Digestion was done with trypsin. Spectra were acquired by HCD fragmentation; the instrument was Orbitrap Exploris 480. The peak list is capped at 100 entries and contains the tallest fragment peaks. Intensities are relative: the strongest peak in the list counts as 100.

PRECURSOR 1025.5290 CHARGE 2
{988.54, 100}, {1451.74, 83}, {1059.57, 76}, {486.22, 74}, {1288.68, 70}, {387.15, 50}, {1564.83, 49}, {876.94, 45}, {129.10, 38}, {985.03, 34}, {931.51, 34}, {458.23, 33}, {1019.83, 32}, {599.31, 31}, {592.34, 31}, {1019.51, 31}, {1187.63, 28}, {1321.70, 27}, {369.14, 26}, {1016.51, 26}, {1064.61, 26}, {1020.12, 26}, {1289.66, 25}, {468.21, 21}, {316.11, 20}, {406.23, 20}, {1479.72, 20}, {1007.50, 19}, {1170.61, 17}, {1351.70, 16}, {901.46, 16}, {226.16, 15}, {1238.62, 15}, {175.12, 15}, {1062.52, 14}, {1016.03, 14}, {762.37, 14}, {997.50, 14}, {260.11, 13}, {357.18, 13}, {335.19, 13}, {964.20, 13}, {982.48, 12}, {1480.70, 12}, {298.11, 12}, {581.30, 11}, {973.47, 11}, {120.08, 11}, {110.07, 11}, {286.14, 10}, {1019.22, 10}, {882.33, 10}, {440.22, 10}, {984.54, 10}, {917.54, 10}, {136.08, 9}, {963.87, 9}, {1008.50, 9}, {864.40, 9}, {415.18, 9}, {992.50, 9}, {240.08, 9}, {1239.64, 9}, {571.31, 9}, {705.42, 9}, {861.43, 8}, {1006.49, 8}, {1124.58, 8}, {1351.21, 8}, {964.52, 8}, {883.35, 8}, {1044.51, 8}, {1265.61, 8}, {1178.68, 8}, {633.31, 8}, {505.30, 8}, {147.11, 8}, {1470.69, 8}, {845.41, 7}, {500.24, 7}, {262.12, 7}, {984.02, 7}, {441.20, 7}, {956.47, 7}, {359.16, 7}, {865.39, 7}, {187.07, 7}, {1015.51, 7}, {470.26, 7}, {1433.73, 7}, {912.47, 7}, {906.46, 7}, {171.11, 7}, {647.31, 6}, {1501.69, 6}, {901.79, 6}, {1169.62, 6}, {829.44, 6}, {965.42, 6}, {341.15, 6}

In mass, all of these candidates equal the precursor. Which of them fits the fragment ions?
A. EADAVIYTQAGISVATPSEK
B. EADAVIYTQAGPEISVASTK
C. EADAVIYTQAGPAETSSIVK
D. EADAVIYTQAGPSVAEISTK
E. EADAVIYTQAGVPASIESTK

B, namely EADAVIYTQAGPEISVASTK. Count of matched b and y ions: 14 for A, 19 for B, 14 for C, 15 for D and 15 for E.

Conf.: confident, 99%
Fragment ions: 988.54 [y10], 1451.74 [y14], 1059.57 [y11], 486.22 [b5], 1288.68 [y13], 387.15 [b4], 1564.83 [y15], 129.10 [y1-H2O], 931.51 [y9], 458.23 [a5], 599.31 [b6], 592.34 [y6], 1187.63 [y12], 369.14 [b4-H2O], 1016.51 [p-H2O++], 468.21 [b5-H2O], 316.11 [b3], 406.23 [y4], 1170.61 [y12-NH3], 1062.52 [b10], 762.37 [b7], 357.18 [internal-ADAV], 335.19 [y3], 298.11 [b3-H2O], 581.30 [b6-H2O], 973.47 [b9-H2O], 286.14 [internal-DAV], 136.08 [imm Y], 571.31 [a6], 705.42 [y7], 1044.51 [b10-H2O], 505.30 [y5], 147.11 [y1], 845.41 [b8-H2O], 359.16 [a4], 187.07 [internal-AD], 1433.73 [y14-H2O], 171.11 [internal-AV], 1169.62 [y12-H2O]